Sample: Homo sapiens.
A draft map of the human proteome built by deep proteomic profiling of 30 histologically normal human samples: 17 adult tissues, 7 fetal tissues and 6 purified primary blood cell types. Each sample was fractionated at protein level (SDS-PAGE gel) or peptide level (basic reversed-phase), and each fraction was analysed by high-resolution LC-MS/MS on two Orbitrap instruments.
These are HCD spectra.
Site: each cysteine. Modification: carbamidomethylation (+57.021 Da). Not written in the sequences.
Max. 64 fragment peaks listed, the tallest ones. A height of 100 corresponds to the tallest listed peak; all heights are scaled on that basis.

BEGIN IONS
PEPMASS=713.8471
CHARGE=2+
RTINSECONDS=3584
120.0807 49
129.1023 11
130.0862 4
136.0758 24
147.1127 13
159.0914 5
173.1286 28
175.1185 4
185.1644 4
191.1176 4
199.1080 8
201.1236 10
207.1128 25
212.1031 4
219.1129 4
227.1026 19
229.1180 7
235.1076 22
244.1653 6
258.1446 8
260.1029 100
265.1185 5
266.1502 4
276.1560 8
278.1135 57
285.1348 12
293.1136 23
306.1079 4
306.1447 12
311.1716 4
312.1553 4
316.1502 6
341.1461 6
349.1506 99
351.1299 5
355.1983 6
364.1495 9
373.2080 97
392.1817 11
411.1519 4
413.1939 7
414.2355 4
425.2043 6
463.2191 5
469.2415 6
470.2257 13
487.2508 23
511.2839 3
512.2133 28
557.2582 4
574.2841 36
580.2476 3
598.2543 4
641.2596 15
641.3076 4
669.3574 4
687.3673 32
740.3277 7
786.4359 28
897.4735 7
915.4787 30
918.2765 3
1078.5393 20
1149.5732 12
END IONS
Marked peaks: immonium F (120.0807), y1-H2O (129.1023), y1-NH3 (130.0862), immonium Y (136.0758), y1 (147.1127), internal LS-CO (173.1286), internal FA-CO (191.1176), internal PE-CO (199.1080), internal LS (201.1236), internal AY-CO (207.1128), internal NP (212.1031), internal FA (219.1129), internal PE (227.1026), internal EV (229.1180), internal AY (235.1076), y2-H2O (258.1446), b2-H2O (260.1029), internal YE-CO (265.1185), y2 (276.1560), b2 (278.1135), internal YE (293.1136), internal NPE (341.1461), b3 (349.1506), y3-H2O (355.1983), internal AYE (364.1495), y3 (373.2080), internal YEV (392.1817), internal VLSN (414.2355), internal AYEV (463.2191), y4-H2O (469.2415), y4-NH3 (470.2257), y4 (487.2508), b4 (512.2133), y5-NH3 (557.2582), y5 (574.2841), b5 (641.2596), y6-H2O (669.3574), y6 (687.3673), b6 (740.3277), y7 (786.4359), y8-H2O (897.4735), y8 (915.4787), y9 (1078.5393), y10 (1149.5732)
Peptide matches:
1. (+43.01)-SFAYEVLSNPEK | very strong, 99%
Mods: carbamylation on the N-terminus
Precursor mass error: +1.4 ppm
Backbone bonds with an ion: 10 of 11
Species: Homo sapiens